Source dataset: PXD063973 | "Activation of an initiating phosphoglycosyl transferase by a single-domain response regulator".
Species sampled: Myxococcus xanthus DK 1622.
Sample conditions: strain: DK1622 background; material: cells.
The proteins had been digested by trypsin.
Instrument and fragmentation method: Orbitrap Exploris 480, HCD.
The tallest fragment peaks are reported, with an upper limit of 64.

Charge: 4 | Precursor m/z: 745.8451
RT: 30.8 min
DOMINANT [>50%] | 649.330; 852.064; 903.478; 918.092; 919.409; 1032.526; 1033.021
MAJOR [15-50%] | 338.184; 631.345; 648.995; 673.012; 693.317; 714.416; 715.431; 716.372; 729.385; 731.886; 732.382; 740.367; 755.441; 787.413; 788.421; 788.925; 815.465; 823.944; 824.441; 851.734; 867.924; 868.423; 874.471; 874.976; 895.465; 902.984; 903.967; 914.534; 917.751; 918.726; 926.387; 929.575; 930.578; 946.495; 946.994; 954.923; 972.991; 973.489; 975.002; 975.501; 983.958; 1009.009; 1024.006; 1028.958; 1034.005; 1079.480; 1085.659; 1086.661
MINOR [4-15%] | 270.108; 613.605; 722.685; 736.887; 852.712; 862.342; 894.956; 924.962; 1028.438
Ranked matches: {"TQPTPAEVTFAPSGNTEADQLAAC(cam)LQPK + a calcium ion in place of two protons (+37.947 Da) (site open)": "uncertain"}
Measured neutral mass: 2979.351 Da
Fragment ions:
716.372	y6
787.413	y7
919.409	y17 2+
954.923	y18 2+